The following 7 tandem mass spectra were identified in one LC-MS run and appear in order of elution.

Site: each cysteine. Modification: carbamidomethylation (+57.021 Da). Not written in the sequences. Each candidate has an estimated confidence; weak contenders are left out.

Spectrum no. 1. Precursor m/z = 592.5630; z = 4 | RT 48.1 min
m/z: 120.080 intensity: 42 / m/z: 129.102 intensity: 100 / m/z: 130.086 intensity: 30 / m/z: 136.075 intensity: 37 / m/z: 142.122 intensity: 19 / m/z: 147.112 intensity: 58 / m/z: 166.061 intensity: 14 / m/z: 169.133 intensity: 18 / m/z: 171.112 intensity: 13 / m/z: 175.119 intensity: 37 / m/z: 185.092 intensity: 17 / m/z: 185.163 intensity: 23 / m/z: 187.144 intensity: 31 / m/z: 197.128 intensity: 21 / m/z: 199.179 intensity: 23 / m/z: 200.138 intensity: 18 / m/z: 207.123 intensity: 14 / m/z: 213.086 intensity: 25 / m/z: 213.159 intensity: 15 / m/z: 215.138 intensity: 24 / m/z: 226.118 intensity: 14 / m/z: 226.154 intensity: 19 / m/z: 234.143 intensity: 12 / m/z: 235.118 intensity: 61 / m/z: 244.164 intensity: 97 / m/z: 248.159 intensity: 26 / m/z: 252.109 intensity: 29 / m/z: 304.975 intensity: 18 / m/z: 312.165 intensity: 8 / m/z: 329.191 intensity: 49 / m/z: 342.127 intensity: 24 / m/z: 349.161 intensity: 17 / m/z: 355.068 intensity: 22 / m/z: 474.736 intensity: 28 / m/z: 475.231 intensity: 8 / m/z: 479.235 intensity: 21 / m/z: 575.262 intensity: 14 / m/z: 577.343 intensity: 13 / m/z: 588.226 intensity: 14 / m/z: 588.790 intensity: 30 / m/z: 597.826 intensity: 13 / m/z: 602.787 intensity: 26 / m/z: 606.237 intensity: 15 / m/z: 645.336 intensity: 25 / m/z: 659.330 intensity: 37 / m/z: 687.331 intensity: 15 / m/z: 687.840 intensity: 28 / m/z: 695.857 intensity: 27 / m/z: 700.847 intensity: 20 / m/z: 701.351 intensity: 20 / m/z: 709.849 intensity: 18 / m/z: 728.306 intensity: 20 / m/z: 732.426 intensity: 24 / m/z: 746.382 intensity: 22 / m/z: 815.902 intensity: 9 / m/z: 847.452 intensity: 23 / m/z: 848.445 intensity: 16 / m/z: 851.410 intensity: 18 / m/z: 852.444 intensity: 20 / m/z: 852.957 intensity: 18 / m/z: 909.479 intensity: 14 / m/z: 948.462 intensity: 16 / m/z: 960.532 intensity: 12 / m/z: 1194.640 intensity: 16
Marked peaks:
y1 +K 147.112
y2 +T 248.159
y7 732.426
y8 +N[+0.9840] 847.452
y9 +L 960.532
y11 +PH 1194.640
y11++ 597.826
y16++ 852.444
y17++ +N 909.479
b2 +IT 215.138
y1-H2O 129.102
y1-NH3 130.086
b2-H2O 197.128
b13-NH3++ 695.857
a2 187.144
PHN internal 349.161
Top candidate: ITTPHNPVQGQPHLN[+0.9840]GISNITK, 0.90
Modified residues: deamidation on N15; Chemical formula: C103H167N31O33; Calculated monoisotopic mass: 2366.2343 Da; Intensity explained: 29%; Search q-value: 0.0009

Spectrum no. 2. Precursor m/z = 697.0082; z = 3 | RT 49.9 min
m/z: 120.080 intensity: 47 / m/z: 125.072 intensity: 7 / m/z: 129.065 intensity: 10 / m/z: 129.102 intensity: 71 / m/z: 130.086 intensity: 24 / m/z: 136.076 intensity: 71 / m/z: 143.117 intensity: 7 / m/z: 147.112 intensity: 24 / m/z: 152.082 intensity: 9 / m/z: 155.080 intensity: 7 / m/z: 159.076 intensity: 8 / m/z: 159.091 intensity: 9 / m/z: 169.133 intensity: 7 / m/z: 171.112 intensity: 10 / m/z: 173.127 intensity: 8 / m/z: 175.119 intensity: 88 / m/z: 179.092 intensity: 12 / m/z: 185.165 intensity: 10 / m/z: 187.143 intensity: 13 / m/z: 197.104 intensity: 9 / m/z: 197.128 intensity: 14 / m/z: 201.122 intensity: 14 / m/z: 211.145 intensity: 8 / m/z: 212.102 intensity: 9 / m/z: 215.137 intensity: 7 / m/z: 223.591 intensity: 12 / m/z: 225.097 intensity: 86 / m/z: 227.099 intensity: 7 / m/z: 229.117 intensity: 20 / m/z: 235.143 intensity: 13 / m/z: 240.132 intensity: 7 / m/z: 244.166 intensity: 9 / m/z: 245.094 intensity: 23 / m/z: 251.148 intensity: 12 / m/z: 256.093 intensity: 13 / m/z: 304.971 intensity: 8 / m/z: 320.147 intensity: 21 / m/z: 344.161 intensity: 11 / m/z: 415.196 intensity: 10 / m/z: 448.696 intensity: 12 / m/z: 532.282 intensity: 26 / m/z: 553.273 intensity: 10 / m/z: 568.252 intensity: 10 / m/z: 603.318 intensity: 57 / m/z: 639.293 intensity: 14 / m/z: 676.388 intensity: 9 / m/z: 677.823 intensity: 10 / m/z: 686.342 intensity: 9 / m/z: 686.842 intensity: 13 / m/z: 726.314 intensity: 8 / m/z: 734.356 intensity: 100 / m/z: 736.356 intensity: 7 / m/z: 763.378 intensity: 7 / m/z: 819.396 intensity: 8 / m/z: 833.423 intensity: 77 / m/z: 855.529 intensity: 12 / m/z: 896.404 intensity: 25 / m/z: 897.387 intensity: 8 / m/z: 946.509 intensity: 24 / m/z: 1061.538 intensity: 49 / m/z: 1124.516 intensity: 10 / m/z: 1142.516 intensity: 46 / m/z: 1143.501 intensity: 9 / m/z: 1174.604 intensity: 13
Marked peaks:
y1 +R 175.119
y4 +NKD 532.282
y5 +A 603.318
y6 +M 734.356
y7 +V 833.423
y8 +I 946.509
y9 +D 1061.538
y10 +L 1174.604
b2 +HS 225.097
b5 +PM[+15.9949]V 568.252
b6 +A 639.293
b6++ 320.147
b7 +S 726.314
b11 1142.516
b9-H2O 896.404
b9-H2O++ 448.696
b11-H2O 1124.516
a2 197.104
VA-CO internal 143.117
AS internal 159.076
VA internal 171.112
TL-CO internal 187.143
TL-H2O internal 197.128
LD-CO internal 201.122
TL internal 215.137
LD internal 229.117
PM[+15.9949] internal 245.094
PM[+15.9949]V internal 344.161
PM[+15.9949]VA internal 415.196
Top candidate: HSPM[+15.9949]VASSTLDIVMANKDR picked at isotope +1, 0.98
Modified residues: oxidation on M4; Chemical formula: C86H146N26O30S2; Calculated monoisotopic mass: 2087.0140 Da; Intensity explained: 61%; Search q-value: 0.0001

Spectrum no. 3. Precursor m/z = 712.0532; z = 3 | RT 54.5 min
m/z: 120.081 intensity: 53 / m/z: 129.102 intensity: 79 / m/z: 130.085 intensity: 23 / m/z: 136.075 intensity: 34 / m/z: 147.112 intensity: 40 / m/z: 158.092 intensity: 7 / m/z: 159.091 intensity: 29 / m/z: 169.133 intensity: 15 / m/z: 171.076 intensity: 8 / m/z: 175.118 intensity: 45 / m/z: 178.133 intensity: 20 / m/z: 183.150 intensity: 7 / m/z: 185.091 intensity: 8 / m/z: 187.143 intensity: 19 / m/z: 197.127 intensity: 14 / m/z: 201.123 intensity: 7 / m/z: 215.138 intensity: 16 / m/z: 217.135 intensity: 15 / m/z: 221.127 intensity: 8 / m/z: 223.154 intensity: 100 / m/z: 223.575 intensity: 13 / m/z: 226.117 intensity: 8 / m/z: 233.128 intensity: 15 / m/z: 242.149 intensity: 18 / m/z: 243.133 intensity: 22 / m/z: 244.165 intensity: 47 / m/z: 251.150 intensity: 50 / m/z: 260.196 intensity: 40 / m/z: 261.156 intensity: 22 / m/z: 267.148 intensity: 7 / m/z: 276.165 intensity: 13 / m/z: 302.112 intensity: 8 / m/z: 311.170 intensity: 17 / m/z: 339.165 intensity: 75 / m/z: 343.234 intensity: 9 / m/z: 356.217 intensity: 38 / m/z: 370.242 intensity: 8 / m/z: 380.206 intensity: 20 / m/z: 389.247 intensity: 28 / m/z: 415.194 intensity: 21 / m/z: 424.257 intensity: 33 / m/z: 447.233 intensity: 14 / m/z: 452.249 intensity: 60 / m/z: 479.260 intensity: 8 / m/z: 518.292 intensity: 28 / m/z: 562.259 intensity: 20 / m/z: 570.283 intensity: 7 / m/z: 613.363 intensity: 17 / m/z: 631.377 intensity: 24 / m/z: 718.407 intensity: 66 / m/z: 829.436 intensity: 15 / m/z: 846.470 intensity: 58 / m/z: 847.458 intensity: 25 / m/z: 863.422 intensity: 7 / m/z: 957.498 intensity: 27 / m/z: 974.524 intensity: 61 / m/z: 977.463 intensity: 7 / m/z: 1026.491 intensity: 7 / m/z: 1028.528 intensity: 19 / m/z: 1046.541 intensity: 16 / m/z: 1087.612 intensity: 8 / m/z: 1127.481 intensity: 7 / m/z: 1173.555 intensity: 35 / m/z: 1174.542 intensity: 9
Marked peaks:
y1 +R 175.118
y2 +T 276.165
y3 +L 389.247
y4 +E 518.292
y5 +L 631.377
y6 +S 718.407
y7 +Q 846.470
y8 +Q 974.524
y9 +L 1087.612
b3 +KQL 370.242
b6 +GSV 613.363
b11 1046.541
y1-NH3 158.092
y7-NH3 829.436
y8-NH3 957.498
y8-NH3++ 479.260
b2-H2O++ 120.081
b11-H2O 1028.528
LEL internal 356.217
Top candidate: KQLGSVSTGSTLQQSLELTR picked at isotope +1, 0.99
Modified residues: none; Chemical formula: C89H157N27O33; Calculated monoisotopic mass: 2132.1437 Da; Intensity explained: 34%; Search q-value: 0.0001

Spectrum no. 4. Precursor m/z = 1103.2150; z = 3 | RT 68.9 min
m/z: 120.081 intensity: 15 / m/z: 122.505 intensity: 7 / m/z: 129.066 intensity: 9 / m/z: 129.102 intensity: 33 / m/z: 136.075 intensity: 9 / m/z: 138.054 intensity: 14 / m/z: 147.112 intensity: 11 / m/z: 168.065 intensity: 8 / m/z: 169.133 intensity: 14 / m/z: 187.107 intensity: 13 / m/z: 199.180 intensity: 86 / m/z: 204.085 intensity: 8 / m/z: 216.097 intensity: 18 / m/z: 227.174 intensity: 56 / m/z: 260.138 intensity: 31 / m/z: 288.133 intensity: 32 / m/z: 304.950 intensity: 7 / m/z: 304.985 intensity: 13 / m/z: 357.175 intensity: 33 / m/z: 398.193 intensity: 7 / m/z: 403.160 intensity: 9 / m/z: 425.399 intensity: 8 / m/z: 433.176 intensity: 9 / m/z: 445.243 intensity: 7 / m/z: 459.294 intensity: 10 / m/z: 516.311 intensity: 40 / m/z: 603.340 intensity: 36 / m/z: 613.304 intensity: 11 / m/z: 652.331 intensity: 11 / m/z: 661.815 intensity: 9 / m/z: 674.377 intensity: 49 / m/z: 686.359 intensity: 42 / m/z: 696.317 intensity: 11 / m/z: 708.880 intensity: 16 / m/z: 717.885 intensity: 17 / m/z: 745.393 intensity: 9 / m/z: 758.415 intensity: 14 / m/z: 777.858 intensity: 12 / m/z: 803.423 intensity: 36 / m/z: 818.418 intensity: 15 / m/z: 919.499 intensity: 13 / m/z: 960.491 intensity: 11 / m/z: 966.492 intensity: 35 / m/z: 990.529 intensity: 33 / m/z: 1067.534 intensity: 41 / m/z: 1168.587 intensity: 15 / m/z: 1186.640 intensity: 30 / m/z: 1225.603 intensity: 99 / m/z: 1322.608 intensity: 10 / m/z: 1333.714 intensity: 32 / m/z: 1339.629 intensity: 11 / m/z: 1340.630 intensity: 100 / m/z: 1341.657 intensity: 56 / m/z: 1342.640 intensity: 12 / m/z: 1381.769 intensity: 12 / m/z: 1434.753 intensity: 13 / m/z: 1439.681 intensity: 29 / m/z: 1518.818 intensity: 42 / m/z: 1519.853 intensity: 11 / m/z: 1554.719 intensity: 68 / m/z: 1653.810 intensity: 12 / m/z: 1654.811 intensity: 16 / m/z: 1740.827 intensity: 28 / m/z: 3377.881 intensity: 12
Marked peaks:
y1 +K 147.112
y4 +PSK 459.294
y5 +G 516.311
y6 +S 603.340
y7 +A 674.377
y8 +E 803.423
y9 +Y 966.492
y10 +T 1067.534
y11 +T 1168.587
y12 +G 1225.603
y12++ 613.304
y13 +D 1340.630
y14 +V 1439.681
y15 +D 1554.719
y15++ 777.858
y16 +V 1653.810
y17 +S 1740.827
b2 +LL 227.174
b9 919.499
b10 +A 990.529
b12 +PV 1186.640
b13 +F 1333.714
b14 +T 1434.753
b14++ 717.885
y1-H2O 129.102
y13-H2O 1322.608
y13-H2O++ 661.815
b14-H2O++ 708.880
b16-NH3++ 818.418
a2 199.180
SV internal 187.107
SQ internal 216.097
MSVD internal 433.176
PVFT internal 445.243
imm(F) 120.081
imm(Y) 136.075
y16 isotope 1654.811
Top candidate: LLSQSGPVHAPVFTMSVDVDGTTYEASGPSKK picked at isotope +2, 0.99
Modified residues: none; Chemical formula: C145H229N37O49S; Calculated monoisotopic mass: 3304.6286 Da; Intensity explained: 70%; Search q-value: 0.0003

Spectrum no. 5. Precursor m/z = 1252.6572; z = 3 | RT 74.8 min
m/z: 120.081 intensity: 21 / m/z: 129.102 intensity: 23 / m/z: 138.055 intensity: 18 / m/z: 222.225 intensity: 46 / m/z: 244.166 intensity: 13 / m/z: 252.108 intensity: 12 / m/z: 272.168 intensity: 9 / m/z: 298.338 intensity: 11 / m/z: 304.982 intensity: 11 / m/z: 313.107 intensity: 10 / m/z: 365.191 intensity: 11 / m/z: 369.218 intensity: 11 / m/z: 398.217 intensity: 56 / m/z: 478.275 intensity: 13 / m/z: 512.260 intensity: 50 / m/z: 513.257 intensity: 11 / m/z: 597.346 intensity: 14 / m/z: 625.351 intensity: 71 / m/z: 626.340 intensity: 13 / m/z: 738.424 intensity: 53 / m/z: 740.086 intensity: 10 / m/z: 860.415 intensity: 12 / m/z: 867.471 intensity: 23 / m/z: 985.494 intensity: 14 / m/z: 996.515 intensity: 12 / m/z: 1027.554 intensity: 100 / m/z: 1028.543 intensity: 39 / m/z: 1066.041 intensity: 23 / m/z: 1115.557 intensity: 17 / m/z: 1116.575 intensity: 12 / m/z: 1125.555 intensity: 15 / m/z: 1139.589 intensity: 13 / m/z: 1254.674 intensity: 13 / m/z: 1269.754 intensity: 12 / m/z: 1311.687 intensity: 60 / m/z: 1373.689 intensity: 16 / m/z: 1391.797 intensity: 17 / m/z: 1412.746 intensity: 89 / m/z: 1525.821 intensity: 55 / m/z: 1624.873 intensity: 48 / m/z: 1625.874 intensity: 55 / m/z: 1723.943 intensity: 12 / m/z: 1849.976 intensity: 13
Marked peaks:
y8 1027.554
y10 +VQ 1254.674
y11 +G 1311.687
y12 +T 1412.746
y13 +I 1525.821
y14 +V 1624.873
y15 +V 1723.943
b3 +FLH 398.217
b4 +N 512.260
b5 +L 625.351
b6 +I 738.424
b7 +E 867.471
b8 +E 996.515
b9 +E 1125.555
b18++ 1066.041
b19++ +V 1115.557
y1-H2O 129.102
a5 597.346
HN internal 252.108
LHN internal 365.191
LHNL internal 478.275
imm(F) 120.081
y14 isotope 1625.874
Top candidate: FLHNLIEEEKEKDSFTAVVITGVQPEHIQYLK picked at isotope +1, 0.90
Modified residues: none; Chemical formula: C172H268N42O52; Calculated monoisotopic mass: 3753.9618 Da; Intensity explained: 73%; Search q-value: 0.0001

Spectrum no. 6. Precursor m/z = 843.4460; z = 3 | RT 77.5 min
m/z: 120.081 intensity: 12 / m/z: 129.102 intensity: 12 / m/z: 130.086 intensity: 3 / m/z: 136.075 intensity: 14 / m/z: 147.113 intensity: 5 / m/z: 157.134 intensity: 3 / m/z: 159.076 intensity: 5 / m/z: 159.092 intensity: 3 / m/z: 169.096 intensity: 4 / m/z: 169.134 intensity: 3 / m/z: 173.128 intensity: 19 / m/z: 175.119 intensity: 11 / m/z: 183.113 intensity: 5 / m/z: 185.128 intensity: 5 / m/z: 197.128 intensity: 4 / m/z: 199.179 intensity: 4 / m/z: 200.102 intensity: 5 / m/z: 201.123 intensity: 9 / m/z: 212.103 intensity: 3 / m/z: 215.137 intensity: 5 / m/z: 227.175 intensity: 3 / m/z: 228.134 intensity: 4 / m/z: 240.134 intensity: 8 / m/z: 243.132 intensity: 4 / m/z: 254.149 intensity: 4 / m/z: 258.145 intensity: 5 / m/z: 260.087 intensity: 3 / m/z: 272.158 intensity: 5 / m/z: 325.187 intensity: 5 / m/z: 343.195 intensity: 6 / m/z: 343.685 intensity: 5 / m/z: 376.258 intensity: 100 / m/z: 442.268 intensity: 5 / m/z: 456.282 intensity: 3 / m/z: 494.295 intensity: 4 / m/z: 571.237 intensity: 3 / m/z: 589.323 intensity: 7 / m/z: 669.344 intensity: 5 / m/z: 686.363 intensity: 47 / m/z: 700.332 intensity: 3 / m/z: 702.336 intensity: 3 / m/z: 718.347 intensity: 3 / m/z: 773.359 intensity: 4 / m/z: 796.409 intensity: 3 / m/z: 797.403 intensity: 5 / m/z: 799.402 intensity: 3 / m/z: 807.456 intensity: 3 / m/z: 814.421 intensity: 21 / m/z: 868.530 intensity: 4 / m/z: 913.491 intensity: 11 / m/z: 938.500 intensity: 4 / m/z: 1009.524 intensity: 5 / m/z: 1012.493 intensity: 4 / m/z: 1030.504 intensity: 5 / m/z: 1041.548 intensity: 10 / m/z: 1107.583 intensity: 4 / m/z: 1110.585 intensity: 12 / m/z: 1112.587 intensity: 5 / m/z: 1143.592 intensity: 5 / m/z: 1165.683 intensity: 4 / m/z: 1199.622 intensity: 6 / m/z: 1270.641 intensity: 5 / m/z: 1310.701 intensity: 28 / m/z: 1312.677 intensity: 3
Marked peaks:
y1 +R 175.119
y6 686.363
y6++ 343.685
y8 +VQ 913.491
y9 +Q 1041.548
y10 +A 1112.587
y11 +S 1199.622
y12 +A 1270.641
b3 +VSA 258.145
b5 +LA 442.268
b9 814.421
b11 +DT 1030.504
b12 +L 1143.592
y6-NH3 669.344
b2-H2O 169.096
b3-H2O 240.134
b9-H2O 796.409
b9-NH3 797.403
b11-H2O 1012.493
SAL-H2O internal 254.149
N[+0.9840]GS internal 260.087
SAL internal 272.158
VQP internal 325.187
SALA internal 343.195
Top candidate: VSALALN[+0.9840]GSDTLLASAQVQPPSMVR picked at isotope +2, 0.90
Modified residues: deamidation on N7; Chemical formula: C108H184N30O37S; Calculated monoisotopic mass: 2525.3159 Da; Intensity explained: 37%

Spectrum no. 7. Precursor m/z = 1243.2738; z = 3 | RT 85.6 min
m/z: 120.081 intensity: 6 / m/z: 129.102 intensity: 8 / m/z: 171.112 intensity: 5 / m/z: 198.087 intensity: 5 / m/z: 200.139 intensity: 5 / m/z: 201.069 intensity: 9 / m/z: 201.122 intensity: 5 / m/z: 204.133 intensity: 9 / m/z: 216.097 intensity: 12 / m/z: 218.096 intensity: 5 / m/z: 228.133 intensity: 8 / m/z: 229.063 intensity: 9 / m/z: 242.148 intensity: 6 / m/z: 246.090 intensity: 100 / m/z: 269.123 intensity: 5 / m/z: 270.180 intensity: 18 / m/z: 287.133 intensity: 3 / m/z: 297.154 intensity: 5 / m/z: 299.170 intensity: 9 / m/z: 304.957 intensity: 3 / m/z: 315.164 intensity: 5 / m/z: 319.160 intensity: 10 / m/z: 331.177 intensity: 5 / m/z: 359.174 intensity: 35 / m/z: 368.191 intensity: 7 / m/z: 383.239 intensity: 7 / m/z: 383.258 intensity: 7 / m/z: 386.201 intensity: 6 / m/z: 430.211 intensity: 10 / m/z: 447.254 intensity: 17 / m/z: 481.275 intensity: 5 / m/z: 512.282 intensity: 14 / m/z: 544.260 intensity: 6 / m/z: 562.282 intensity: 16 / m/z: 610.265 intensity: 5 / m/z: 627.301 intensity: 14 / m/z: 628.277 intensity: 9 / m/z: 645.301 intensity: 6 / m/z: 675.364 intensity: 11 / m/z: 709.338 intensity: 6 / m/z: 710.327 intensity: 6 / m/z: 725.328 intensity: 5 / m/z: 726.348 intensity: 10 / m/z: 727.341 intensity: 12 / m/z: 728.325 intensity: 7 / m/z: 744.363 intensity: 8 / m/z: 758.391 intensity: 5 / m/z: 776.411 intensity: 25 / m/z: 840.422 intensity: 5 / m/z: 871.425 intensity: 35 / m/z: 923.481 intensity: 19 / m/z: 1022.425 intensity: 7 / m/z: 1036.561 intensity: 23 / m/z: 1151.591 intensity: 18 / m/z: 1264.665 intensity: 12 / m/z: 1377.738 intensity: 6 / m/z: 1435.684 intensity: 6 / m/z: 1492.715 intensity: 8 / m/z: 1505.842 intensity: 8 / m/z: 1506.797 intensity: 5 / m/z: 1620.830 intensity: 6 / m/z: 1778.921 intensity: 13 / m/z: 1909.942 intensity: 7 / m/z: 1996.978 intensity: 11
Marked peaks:
y2 +GK 204.133
y3 +D 319.160
y4 +K 447.254
y5 +D 562.282
y6 +L 675.364
y7 +T 776.411
y8 +F 923.481
y9 +L 1036.561
y10 +D 1151.591
y11 +L 1264.665
y14 +DQL 1620.830
y16 +GT 1778.921
y17 +M 1909.942
y18 +S 1996.978
y26++ 1435.684
b2 +MN 246.090
b3 +I 359.174
b4 +A 430.211
b5 +N 544.260
b6 +T 645.301
b7 +V 744.363
y1-H2O 129.102
b2-NH3 229.063
b6-NH3 628.277
b7-NH3 727.341
b8-NH3 840.422
a2 218.096
a3 331.177
NT-H2O internal 198.087
NI-CO internal 200.139
TV internal 201.122
NT internal 216.097
NI internal 228.133
LQ internal 242.148
ANT-H2O internal 269.123
ANT internal 287.133
NTV-H2O internal 297.154
NIA internal 299.170
NTV internal 315.164
ANTV internal 386.201
imm(F) 120.081
Top candidate: MNIANTVISQENSSLQSMGTDQLLDLFTLDKDGK picked at isotope +1, 0.98
Modified residues: none; Chemical formula: C157H260N42O58S2; Calculated monoisotopic mass: 3725.8128 Da; Intensity explained: 71%; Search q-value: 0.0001

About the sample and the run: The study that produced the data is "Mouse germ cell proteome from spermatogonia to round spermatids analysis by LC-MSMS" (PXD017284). Sample source (organism): Mus musculus. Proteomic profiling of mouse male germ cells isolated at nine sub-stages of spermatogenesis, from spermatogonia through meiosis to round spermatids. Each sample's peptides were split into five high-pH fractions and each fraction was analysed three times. The sample: material: male germ cells; fraction: fraction 4. Digestion: trypsin. The fragmentation method was HCD, and the measurements were made on Q Exactive HF.